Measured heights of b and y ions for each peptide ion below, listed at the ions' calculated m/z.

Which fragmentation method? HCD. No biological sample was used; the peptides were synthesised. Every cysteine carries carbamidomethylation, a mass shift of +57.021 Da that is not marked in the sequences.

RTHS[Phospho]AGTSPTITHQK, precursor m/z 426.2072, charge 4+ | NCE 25
147.113 0.07 = y1
198.111 0.10 = b3(2+)
206.619 0.02 = y3(2+)
257.143 0.13 = y4(2+)
275.171 0.14 = y2
281.610 0.09 = b4(2+)
313.685 0.11 = y5(2+)
317.129 0.03 = b5(2+)
345.640 0.05 = b6(2+)
359.489 0.03 = b10(3+)
395.215 0.14 = b3
396.163 0.08 = b7(2+)
412.230 0.25 = y3
412.735 0.18 = y7(2+)
439.679 0.44 = b8(2+)
456.251 0.07 = y8(2+)
513.278 1.00 = y4
535.285 0.11 = y10(2+)
538.730 0.17 = b10(2+)
570.804 0.04 = y11(2+)
626.362 0.59 = y5
727.410 0.18 = y6
824.462 0.06 = y7
878.352 0.02 = b8
911.495 0.03 = y8

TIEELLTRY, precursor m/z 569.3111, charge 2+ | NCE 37
182.081 0.59 = y1
215.139 1.00 = b2
338.182 0.15 = y2
344.182 0.16 = b3
439.230 0.52 = y3
473.224 0.10 = b4
552.314 0.56 = y4
665.398 0.50 = y5
794.441 0.52 = y6
923.483 0.79 = y7

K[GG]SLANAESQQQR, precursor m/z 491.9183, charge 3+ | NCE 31
175.119 0.18 = y1
303.178 0.15 = y2
323.667 0.07 = y5(2+)
350.193 0.07 = b6(2+)
431.236 0.37 = y3
443.261 0.13 = b3
514.298 0.17 = b4
559.295 0.23 = y4
628.341 0.41 = b5
646.327 1.00 = y5
699.378 0.39 = b6
775.369 0.21 = y6
828.421 0.12 = b7